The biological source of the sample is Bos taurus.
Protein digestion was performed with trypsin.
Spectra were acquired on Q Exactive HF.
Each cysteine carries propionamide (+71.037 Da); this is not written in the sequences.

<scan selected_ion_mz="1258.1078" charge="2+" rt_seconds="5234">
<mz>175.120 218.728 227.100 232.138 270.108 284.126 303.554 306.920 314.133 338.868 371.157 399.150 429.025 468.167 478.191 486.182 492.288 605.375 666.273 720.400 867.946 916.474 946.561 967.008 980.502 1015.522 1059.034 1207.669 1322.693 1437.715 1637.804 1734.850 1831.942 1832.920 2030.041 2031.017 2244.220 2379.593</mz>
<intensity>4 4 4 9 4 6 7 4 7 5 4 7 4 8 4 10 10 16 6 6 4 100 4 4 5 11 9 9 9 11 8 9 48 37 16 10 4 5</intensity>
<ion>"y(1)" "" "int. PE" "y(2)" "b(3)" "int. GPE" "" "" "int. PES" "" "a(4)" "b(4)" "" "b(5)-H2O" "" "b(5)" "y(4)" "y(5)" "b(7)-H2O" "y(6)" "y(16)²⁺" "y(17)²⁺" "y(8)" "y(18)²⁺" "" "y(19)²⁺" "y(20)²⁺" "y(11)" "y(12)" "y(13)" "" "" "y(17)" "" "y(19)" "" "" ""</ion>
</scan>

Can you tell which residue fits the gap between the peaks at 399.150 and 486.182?
With a residue mass of 87.032, serine (S) matches the gap of 87.032.

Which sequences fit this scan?
1. DGPESPTPPSLDDSSSILDLFLGR - 0.99

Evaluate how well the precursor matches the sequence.
We calculate m/z 1258.1136, so the error is -4.6 ppm.

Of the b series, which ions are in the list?
b3, b4 and b5.

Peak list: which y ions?
y1, y2, y4, y5, y6, y8, y11, y12, y13, y16, y17, y18, y19 and y20.

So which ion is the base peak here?
That peak, m/z 916.474, is y(17)²⁺: the last 17 residues (PPSLDDSSSILDLFLGR), charge 2+.